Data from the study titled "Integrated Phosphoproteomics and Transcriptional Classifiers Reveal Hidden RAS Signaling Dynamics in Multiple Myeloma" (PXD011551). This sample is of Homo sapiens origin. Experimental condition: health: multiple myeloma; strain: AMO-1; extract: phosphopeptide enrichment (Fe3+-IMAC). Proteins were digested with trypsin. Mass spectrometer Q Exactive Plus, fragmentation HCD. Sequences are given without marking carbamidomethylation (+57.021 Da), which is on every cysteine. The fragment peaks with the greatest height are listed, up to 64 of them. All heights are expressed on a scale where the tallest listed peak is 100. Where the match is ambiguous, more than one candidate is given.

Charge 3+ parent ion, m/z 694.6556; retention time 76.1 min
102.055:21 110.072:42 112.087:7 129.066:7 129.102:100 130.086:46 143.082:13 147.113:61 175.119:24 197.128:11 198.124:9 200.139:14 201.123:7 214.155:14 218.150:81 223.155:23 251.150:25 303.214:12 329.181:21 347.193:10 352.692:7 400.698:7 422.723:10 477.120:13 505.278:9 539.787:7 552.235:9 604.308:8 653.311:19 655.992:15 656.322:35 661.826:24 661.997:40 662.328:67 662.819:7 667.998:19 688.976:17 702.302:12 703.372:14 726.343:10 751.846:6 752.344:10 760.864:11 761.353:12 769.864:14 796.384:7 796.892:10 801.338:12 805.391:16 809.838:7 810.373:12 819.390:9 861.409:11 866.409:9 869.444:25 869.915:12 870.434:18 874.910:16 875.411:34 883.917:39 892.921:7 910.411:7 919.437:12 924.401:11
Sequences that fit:
#1 QIS[Phospho]DRGPVRSEDESVEAK	75%
#2 QISDRGPVRS[Phospho]EDESVEAK	15%
The peaks do not settle the modification site.
Source protein: Histone-lysine N-methyltransferase 2B (KMT2B, Q9UMN6) | Location: 835-852 | Measured neutral mass: 2080.945 Da
Fragment ions, assuming the first:
102.055 → immonium E
112.087 → immonium R-NH3
129.102 → y1-H2O
130.086 → y1-NH3
147.113 → y1
197.128 → internal PV
200.139 → y2-H2O
201.123 → y2-NH3
214.155 → a2
218.150 → y2
329.181 → y3-H2O
347.193 → y3
539.787 → b10-H3PO4^2
604.308 → b11-H3PO4^2
653.311 → b11^2
661.826 → b12-H3PO4^2
661.997 → p-H3PO4^3
662.328 → y6
688.976 → p-NH3^3
702.302 → b12-NH3^2
726.343 → b13-H3PO4^2
769.864 → b14-H3PO4^2
809.838 → b14-H2O^2
819.390 → b15-H3PO4^2
883.917 → b16-H3PO4^2
919.437 → b17-H3PO4^2
924.401 → b16-NH3^2